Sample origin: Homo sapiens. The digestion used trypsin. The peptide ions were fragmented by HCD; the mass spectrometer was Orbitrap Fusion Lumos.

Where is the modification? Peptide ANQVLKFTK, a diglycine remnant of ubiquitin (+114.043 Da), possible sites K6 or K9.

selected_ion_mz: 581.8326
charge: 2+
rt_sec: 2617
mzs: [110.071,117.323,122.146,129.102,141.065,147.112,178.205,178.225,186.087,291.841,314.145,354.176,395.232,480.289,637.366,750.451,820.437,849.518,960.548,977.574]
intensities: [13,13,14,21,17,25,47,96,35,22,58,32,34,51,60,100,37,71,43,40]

The evidence from y1+ at 147.112 and y3+ at 395.232 fits K6 and not K9. The modification is placed on K6, which gives ANQVLK[GG]FTK.

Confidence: 99%
Assignments:
- 147.11: y1+
- 395.23: y3+
- 637.37: y4+
- 750.45: y5+
- 849.52: y6+
- 977.57: y7+
- 186.09: b2+
- 314.15: b3+
- 129.10: y1-H2O+
- 960.55: y7-NH3+
- 480.29: y7-H2O++